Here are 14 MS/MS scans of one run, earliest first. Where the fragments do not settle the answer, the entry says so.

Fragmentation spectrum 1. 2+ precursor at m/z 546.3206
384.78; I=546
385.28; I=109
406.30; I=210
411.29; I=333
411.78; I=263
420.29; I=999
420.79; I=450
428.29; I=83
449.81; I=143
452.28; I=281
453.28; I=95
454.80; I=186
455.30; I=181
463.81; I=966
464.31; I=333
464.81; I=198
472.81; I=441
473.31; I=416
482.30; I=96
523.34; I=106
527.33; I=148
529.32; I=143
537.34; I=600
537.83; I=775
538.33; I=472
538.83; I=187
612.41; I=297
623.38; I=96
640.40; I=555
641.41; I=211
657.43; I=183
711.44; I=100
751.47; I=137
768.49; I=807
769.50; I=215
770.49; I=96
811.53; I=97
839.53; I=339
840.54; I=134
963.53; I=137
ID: KNRQIKASF (0.99)
Precursor mass error: +1.8 ppm | Protein's organism: Homo sapiens | Neutral mass: 1090.627 Da | Order taken from the database: N2-Q4
Annotation: 384.78 is b_6(2+), 420.29 is b_7(2+), 452.28 is y_4, 453.28 is y_4 isotope, 463.81 is b_8(2+), 482.30 is y_8(2+), 527.33 is b_4, 537.34 is parent-18(2+), 623.38 is b_5-17, 640.40 is b_5, 641.41 is b_5 isotope, 751.47 is b_6-17, 768.49 is b_6, 769.50 is b_6 isotope, 839.53 is b_7, 840.54 is b_7 isotope, 963.53 is y_8

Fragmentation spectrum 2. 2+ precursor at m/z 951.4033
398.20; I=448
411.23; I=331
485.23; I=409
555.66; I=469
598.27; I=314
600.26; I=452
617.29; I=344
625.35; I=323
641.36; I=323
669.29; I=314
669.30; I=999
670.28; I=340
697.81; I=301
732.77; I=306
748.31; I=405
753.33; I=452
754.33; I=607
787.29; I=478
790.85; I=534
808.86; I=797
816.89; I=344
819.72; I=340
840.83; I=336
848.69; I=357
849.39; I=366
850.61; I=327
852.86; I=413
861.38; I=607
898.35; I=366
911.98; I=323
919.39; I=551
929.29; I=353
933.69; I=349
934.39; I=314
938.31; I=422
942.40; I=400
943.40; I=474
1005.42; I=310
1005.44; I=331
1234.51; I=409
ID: QQSAEASSSQGTAANSQSY (0.60)
Neutral mass: 1900.792 Da
Annotation: 398.20 is b_4-17, 598.27 is y_5, 669.30 is y_6, 670.28 is y_6 isotope, 898.35 is y_9, 942.40 is parent-18(2+)

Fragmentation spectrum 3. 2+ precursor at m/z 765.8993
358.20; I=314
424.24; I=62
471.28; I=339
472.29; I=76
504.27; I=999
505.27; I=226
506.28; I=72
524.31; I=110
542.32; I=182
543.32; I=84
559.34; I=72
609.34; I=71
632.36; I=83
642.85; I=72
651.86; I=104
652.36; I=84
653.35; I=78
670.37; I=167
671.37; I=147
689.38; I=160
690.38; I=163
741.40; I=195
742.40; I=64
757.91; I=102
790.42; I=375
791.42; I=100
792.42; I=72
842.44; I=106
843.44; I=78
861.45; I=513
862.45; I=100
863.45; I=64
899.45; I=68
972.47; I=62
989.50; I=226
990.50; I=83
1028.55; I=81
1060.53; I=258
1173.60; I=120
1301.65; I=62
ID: TQQLAQATGKPPQY (0.99)
Precursor mass error: +0.2 ppm | Protein's organism: Homo sapiens | Neutral mass: 1529.784 Da | Order taken from the database: T1-Q2, P11-Y14
Annotation: 358.20 is b_3, 471.28 is b_4, 472.29 is b_4 isotope, 504.27 is y_4, 505.27 is y_4 isotope, 524.31 is b_5-18, 542.32 is b_5, 543.32 is b_5 isotope, 632.36 is y_5, 652.36 is b_6-18, 670.37 is b_6, 689.38 is y_6, 741.40 is b_7, 742.40 is b_7 isotope, 790.42 is y_7, 791.42 is y_7 isotope, 842.44 is b_8, 861.45 is y_8, 862.45 is y_8 isotope, 899.45 is b_9, 972.47 is y_9-17, 989.50 is y_9, 990.50 is y_9 isotope, 1060.53 is y_10, 1173.60 is y_11, 1301.65 is y_12

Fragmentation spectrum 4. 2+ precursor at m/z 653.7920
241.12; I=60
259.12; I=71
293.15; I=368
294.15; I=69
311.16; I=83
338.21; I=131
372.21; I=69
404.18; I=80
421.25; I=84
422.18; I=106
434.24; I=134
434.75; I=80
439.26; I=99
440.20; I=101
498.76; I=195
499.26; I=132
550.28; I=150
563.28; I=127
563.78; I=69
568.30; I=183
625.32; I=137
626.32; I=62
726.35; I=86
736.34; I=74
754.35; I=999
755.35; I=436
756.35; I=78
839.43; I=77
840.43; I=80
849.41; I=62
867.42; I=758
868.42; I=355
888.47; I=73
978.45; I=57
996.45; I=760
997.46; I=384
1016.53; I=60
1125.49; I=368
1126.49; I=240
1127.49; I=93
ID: SHLTEGELEEY (0.99)
Precursor mass error: -2.3 ppm | Protein's organism: Homo sapiens | Neutral mass: 1305.569 Da | Order taken from the database: S1-L3
Annotation: 293.15 is y_2-18, 311.16 is y_2, 338.21 is b_3, 421.25 is b_4-18, 422.18 is y_3-18 or b_4-17, 434.24 is b_8(2+), 439.26 is b_4, 440.20 is y_3, 498.76 is b_9(2+), 550.28 is b_5-18, 563.28 is b_10(2+), 568.30 is b_5, 625.32 is b_6, 626.32 is b_6 isotope, 726.35 is a_7, 736.34 is b_7-18, 754.35 is b_7, 755.35 is b_7 isotope, 839.43 is a_8, 849.41 is b_8-18, 867.42 is b_8, 868.42 is y_7, 978.45 is b_9-18, 996.45 is b_9, 997.46 is b_9 isotope, 1125.49 is b_10, 1126.49 is b_10 isotope

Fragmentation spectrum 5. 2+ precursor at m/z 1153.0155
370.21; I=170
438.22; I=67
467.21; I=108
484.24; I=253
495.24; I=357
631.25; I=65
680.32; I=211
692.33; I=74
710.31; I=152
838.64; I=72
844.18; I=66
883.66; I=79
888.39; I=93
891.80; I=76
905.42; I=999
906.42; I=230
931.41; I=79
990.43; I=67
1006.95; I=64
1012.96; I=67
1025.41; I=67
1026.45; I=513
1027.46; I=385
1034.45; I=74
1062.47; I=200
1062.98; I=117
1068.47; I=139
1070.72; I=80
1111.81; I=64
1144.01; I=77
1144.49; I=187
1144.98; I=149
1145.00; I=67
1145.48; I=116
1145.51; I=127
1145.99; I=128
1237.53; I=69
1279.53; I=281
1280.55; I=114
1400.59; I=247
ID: GPSQGGPGPQYPNYPQGQGQQY (0.90)
Precursor mass error: -1.4 ppm | Protein's organism: Homo sapiens | Neutral mass: 2304.016 Da | Order taken from the database: G1-Q4, P7-Y11, P12-N13, P15-Q16, G17-Q18, Q20-Y22
Annotation: 370.21 is b_4, 438.22 is y_3, 467.21 is b_6-17, 484.24 is b_6, 495.24 is y_4, 680.32 is y_6, 888.39 is y_8-17, 905.42 is y_8, 906.42 is y_8 isotope, 1026.45 is b_11, 1027.46 is b_11 isotope, 1068.47 is y_9, 1144.01 is parent-18(2+), 1144.98 is parent-17(2+), 1237.53 is b_13, 1279.53 is y_11, 1280.55 is y_11 isotope, 1400.59 is b_14

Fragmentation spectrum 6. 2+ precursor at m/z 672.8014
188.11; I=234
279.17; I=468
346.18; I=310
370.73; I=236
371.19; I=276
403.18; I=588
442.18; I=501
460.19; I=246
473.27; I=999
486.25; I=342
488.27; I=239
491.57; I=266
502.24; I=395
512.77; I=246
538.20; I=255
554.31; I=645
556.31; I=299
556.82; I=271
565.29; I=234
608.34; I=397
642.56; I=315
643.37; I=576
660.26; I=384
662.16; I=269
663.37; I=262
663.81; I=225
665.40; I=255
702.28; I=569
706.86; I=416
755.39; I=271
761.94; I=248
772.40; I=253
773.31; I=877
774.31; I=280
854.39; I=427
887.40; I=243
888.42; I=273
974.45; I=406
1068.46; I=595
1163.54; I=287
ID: (ac)-AEQSDEAVKYY (0.99)
Precursor mass error: +0.1 ppm | Protein's organism: Homo sapiens | Neutral mass: 1343.588 Da | Order taken from the database: A1-Q3, K9-Y10
Annotation: 371.19 is b_3, 473.27 is y_3, 554.31 is y_4-18, 643.37 is y_5, 663.81 is parent-18(2+), 702.28 is b_6, 755.39 is y_6-17 or b_7-18, 772.40 is y_6, 773.31 is b_7, 774.31 is b_7 isotope, 854.39 is b_8-18, 887.40 is y_7, 974.45 is y_8, 1163.54 is b_10

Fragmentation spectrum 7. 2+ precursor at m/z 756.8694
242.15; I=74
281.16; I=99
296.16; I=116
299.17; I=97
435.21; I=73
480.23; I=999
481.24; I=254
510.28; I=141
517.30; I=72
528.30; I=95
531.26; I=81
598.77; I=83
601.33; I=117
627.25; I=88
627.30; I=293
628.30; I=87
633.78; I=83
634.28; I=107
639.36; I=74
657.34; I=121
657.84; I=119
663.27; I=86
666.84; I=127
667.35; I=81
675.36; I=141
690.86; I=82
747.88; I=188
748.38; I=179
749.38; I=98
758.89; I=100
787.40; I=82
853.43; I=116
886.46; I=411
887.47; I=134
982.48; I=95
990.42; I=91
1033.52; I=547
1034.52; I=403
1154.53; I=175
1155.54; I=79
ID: TGTVGDKAGVFPSNY (0.90)
Precursor mass error: -0.9 ppm | Protein's organism: Homo sapiens | Neutral mass: 1511.724 Da | Order taken from the database: T1-V4, G5-D6, K7-G9, P12-S13, N14-Y15
Annotation: 242.15 is b_3-18, 296.16 is y_2, 480.23 is y_4, 481.24 is y_4 isotope, 517.30 is b_11(2+), 531.26 is b_6, 627.30 is y_5, 628.30 is y_5 isotope, 747.88 is parent-18(2+), 787.40 is b_9, 886.46 is b_10, 887.47 is b_10 isotope, 982.48 is y_9, 1033.52 is b_11, 1034.52 is b_11 isotope, 1154.53 is y_11, 1155.54 is y_11 isotope

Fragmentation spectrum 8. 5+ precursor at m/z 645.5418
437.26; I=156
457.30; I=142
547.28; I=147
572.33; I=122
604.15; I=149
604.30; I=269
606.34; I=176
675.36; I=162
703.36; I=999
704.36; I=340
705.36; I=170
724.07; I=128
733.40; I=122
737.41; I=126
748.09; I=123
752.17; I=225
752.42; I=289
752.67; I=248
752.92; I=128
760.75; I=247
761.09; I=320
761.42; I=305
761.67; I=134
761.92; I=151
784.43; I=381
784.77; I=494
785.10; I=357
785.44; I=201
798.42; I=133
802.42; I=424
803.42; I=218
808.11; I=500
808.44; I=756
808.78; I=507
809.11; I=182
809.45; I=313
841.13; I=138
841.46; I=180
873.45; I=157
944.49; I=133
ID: SMAKEGVVAAAEKTKQGVTEAAEKTKEGVLY (0.90)
Precursor mass error: -2.5 ppm | Protein's organism: Homo sapiens | Neutral mass: 3222.673 Da | Order taken from the database: S1-E5, E12-K24, T25-Y31
Annotation: 437.26 is b_9(2+), 547.28 is b_5, 604.30 is b_6, 675.36 is a_7, 703.36 is b_7, 704.36 is b_7 isotope, 737.41 is y_20(3+), 761.09 is y_21(3+), 784.77 is y_22(3+), 802.42 is b_8, 803.42 is b_8 isotope, 808.44 is y_23(3+), 809.45 is y_7, 841.46 is y_24(3+), 873.45 is b_9, 944.49 is b_10

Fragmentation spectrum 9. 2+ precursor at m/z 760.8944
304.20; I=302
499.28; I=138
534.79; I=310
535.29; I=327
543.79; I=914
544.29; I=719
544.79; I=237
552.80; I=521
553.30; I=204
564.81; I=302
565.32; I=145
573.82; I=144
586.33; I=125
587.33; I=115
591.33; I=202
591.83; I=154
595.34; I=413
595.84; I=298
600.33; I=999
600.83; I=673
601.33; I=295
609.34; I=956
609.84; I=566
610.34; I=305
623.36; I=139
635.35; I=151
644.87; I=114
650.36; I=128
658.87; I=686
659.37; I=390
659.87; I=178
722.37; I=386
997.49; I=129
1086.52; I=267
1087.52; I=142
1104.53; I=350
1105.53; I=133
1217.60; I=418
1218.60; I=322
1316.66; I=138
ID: AAGAGVAHSPPSTLVW (0.90)
Precursor mass error: -2.7 ppm | Protein's organism: Homo sapiens | Neutral mass: 1519.774 Da | Order taken from the database: A1-H8, P10-T13
Annotation: 304.20 is y_2, 552.80 is b_13(2+), 609.34 is b_14(2+), 635.35 is b_8, 658.87 is b_15(2+), 722.37 is b_9, 1086.52 is b_13-18, 1087.52 is b_13-18 isotope, 1104.53 is b_13, 1105.53 is b_13 isotope, 1217.60 is b_14, 1218.60 is b_14 isotope, 1316.66 is b_15

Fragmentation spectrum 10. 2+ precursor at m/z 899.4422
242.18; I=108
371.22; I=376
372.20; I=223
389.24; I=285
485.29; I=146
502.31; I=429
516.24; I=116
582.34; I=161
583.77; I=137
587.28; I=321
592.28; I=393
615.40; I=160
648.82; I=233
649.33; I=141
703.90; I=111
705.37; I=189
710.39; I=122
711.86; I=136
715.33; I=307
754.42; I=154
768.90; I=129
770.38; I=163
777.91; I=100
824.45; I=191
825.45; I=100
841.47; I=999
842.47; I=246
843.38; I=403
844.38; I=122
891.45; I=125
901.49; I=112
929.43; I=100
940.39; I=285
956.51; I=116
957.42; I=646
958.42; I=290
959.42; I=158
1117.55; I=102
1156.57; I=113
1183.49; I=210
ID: AQQMQQQNPELIEQL (0.99)
Precursor mass error: -1.6 ppm | Protein's organism: Homo sapiens | Neutral mass: 1796.870 Da | Order taken from the database: A1-Q5, P9-E10, E13-L15
Annotation: 242.18 is y_2-18, 371.22 is y_3-18, 389.24 is y_3, 485.29 is y_4-17, 502.31 is y_4, 587.28 is b_5, 615.40 is y_5, 715.33 is b_6, 824.45 is y_7-17, 825.45 is y_7-17 isotope, 841.47 is y_7, 842.47 is y_7 isotope, 843.38 is b_7, 844.38 is b_7 isotope, 929.43 is a_8, 940.39 is b_8-17, 957.42 is b_8, 958.42 is b_8 isotope, 1183.49 is b_10

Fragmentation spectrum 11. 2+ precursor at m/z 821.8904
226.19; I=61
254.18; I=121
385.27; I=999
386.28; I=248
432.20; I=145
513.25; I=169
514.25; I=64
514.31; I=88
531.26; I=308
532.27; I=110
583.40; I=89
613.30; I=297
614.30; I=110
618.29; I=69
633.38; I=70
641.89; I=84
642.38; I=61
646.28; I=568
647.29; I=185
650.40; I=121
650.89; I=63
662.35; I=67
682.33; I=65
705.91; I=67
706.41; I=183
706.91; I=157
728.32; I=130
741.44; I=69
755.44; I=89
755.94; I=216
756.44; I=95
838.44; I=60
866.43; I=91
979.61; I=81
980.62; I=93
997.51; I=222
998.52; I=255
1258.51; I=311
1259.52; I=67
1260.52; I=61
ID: ESSQVDPGTDLEPGVL (0.90)
Precursor mass error: -4.3 ppm | Protein's organism: Homo sapiens | Neutral mass: 1641.766 Da | Order taken from the database: E1-Q4, P7-E12, P13-L16
Annotation: 385.27 is y_4, 386.28 is y_4 isotope, 432.20 is b_4, 513.25 is b_5-18, 531.26 is b_5, 532.27 is b_5 isotope, 618.29 is a_6, 646.28 is b_6, 647.29 is b_6 isotope, 979.61 is y_10-18, 997.51 is y_10, 998.52 is b_10-18, 1258.51 is b_12, 1259.52 is b_12 isotope

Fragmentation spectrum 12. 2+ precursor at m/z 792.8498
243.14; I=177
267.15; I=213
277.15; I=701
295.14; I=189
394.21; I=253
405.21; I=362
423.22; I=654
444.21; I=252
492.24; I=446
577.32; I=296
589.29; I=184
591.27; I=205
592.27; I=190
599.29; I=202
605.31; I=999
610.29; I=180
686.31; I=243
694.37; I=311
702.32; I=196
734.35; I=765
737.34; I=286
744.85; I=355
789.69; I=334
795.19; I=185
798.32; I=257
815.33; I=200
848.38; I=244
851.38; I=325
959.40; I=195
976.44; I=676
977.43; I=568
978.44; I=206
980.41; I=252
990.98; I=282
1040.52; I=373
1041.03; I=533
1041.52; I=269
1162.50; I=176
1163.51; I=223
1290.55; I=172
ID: IYDNVENQWQEF (0.99)
Precursor mass error: -2.6 ppm | Neutral mass: 1583.685 Da | Order taken from the database: I1-Y2, D3-V5, E11-F12
Annotation: 277.15 is b_2, 295.14 is y_2, 405.21 is y_3-18, 423.22 is y_3, 577.32 is a_5, 591.27 is y_4-18, 605.31 is b_5, 734.35 is b_6, 737.34 is y_5, 848.38 is b_7, 851.38 is y_6, 959.40 is b_8-17, 976.44 is b_8, 980.41 is y_7, 1162.50 is b_9, 1290.55 is b_10

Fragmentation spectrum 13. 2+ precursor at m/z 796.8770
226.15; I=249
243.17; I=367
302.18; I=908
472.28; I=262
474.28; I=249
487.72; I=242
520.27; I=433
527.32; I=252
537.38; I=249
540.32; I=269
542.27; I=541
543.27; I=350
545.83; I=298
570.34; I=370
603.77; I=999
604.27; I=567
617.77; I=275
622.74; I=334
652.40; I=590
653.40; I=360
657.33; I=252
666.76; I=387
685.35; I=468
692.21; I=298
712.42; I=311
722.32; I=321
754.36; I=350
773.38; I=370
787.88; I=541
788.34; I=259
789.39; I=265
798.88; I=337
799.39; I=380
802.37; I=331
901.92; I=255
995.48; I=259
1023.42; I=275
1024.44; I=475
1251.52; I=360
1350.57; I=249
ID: LEVDLDSFEDKPW (0.90)
Precursor mass error: -0.7 ppm | Protein's organism: Homo sapiens | Neutral mass: 1591.739 Da | Order taken from the database: L1-E2, D4-L5, S7-K11, P12-W13
Annotation: 226.15 is b_2-17, 243.17 is b_2, 302.18 is y_2, 527.32 is y_4-18, 570.34 is b_5, 617.77 is y_10-18(2+) or y_10-17(2+), 657.33 is y_5-17 or a_6, 685.35 is b_6, 754.36 is b_7-18, 787.88 is parent-18(2+), 1023.42 is y_8, 1251.52 is y_10, 1350.57 is y_11

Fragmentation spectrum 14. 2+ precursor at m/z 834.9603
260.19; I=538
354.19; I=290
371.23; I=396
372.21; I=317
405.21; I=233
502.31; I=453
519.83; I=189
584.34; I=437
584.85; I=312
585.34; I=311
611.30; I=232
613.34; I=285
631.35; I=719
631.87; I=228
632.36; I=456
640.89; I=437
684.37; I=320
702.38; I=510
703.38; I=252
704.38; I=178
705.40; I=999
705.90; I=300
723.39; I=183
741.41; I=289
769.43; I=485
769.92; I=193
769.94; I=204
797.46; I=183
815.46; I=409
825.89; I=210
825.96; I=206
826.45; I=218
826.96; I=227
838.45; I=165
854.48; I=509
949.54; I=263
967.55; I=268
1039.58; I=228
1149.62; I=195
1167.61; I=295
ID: EQQNKILLAELEQL (0.99)
Precursor mass error: -2.0 ppm | Protein's organism: Homo sapiens | Neutral mass: 1667.906 Da | Order taken from the database: E1-I6
Annotation: 260.19 is y_2, 502.31 is y_4, 519.83 is b_9(2+), 584.34 is b_10(2+), 611.30 is b_5-17, 613.34 is y_5-18, 631.35 is y_5, 640.89 is b_11(2+), 684.37 is y_6-18, 702.38 is y_6, 703.38 is y_6 isotope, 705.40 is b_12(2+), 723.39 is b_6-18, 741.41 is b_6, 769.43 is b_13(2+), 797.46 is y_7-18, 815.46 is y_7, 825.89 is parent-18(2+), 854.48 is b_7, 949.54 is b_8-18, 967.55 is b_8, 1149.62 is b_10-18, 1167.61 is b_10

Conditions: The biological material was derived from Homo sapiens. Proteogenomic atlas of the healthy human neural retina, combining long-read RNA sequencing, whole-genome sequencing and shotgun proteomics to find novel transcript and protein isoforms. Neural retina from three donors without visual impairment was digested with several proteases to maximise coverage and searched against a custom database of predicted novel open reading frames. The sample: material: neural retina; clinical group: healthy (no visual impairment). Proteolysis was carried out with chymotrypsin. The data come from timsTOF Pro 2. Expect fragment mass errors of up to 0.5 m/z.